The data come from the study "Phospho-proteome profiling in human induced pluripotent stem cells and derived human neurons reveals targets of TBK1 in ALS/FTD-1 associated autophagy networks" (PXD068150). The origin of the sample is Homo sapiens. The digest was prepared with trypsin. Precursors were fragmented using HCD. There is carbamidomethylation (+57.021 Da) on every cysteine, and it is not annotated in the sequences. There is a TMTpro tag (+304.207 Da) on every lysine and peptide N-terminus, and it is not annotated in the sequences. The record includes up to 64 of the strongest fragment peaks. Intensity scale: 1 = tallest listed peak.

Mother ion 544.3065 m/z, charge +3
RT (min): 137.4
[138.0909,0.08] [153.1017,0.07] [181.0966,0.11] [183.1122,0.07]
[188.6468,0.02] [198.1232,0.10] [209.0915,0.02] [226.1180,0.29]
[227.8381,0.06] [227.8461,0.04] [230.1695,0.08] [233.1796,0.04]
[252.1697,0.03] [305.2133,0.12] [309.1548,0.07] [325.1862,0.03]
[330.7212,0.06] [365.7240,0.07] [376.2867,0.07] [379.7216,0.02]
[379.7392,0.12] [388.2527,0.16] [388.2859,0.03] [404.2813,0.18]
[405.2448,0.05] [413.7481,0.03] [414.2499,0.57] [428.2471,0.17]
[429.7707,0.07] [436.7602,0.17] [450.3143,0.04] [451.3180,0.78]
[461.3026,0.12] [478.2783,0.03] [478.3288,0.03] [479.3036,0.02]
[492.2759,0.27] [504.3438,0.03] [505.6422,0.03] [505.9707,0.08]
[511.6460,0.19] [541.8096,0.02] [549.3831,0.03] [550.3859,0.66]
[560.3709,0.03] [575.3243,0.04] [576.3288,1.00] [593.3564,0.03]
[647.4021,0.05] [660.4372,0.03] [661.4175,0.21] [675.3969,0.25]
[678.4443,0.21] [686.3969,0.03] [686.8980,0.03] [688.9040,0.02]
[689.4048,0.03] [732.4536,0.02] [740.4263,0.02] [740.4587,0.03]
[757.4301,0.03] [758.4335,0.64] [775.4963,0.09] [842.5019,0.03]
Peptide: VGDVT[+79.9663]PQVK
P(correct): 99%
Molecular formula: C57[13C]14H122N13[15N]4O23P
Precursor mass error: -0.7 ppm
Share of listed intensity explained: 66%
Backbone bonds with an ion: 8 of 8
Protein's organism: Homo sapiens
Ions assigned:
[138.0909,0.08](unknown) [153.1017,0.07](unknown) [181.0966,0.11](unknown) [183.1122,0.07](unknown)
[188.6468,0.02](unknown) [198.1232,0.10](internal-PQ-28) [209.0915,0.02](unknown) [226.1180,0.29](internal-PQ)
[227.8381,0.06](unknown) [227.8461,0.04](unknown) [230.1695,0.08](unknown) [233.1796,0.04](unknown)
[252.1697,0.03](unknown) [305.2133,0.12](whole tag) [309.1548,0.07](unknown) [325.1862,0.03](internal-PQV)
[330.7212,0.06](unknown) [365.7240,0.07](unknown) [376.2867,0.07](a(1)) [379.7216,0.02](unknown)
[379.7392,0.12](y(4)-17^2+) [388.2527,0.16](y(4)^2+) [388.2859,0.03](unknown) [404.2813,0.18](b(1))
[405.2448,0.05](unknown) [413.7481,0.03](unknown) [414.2499,0.57](unknown) [428.2471,0.17](unknown)
[429.7707,0.07](y(5)-98^2+) [436.7602,0.17](unknown) [450.3143,0.04](unknown) [451.3180,0.78](y(1))
[461.3026,0.12](b(2)) [478.2783,0.03](unknown) [478.3288,0.03](unknown) [479.3036,0.02](y(6)-98^2+)
[492.2759,0.27](unknown) [504.3438,0.03](unknown) [505.6422,0.03](unknown) [505.9707,0.08](unknown)
[511.6460,0.19](p-98^3+) [541.8096,0.02](unknown) [549.3831,0.03](unknown) [550.3859,0.66](y(2))
[560.3709,0.03](unknown) [575.3243,0.04](unknown) [576.3288,1.00](b(3)) [593.3564,0.03](unknown)
[647.4021,0.05](a(4)) [660.4372,0.03](y(3)-18) [661.4175,0.21](y(3)-17) [675.3969,0.25](b(4))
[678.4443,0.21](y(3)) [686.3969,0.03](unknown) [686.8980,0.03](unknown) [688.9040,0.02](unknown)
[689.4048,0.03](unknown) [732.4536,0.02](unknown) [740.4263,0.02](unknown) [740.4587,0.03](unknown)
[757.4301,0.03](unknown) [758.4335,0.64](b(5)-98) [775.4963,0.09](y(4)) [842.5019,0.03](unknown)